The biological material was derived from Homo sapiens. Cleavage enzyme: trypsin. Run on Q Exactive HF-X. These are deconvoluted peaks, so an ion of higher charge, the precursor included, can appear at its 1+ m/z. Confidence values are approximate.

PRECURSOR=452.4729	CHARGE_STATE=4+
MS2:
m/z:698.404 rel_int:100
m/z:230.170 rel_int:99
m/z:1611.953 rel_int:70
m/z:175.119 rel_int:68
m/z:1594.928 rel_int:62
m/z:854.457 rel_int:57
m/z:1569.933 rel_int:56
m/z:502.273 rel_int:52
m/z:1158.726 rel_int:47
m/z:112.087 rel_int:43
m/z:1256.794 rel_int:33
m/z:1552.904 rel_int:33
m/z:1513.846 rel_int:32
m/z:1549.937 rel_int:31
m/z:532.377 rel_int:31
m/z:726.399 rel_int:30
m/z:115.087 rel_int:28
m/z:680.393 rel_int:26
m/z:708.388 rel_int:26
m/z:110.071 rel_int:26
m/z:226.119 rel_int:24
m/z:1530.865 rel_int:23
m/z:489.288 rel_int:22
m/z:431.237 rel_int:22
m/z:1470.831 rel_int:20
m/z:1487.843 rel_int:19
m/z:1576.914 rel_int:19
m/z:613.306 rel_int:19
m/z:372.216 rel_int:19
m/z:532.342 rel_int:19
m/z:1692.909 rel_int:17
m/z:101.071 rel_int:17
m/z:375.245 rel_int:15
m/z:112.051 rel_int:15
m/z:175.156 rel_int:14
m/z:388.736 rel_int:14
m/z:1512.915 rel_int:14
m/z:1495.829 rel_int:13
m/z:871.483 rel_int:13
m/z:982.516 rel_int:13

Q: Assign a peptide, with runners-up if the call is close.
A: (+229.16)-SATAS(+79.97)PQQPQAQQR (high, 98%)

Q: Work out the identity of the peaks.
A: Imm-Q at 101.071 | Imm-R-NH3 at 112.087 | y1 at 175.119 | whole tag at 230.170 | y3 at 431.237 | b3 at 489.288 | y4 at 502.273 | y5-NH3 at 613.306 | b6-H3PO4 at 726.399 | b7-H3PO4 at 854.457 | b8-H3PO4 at 982.516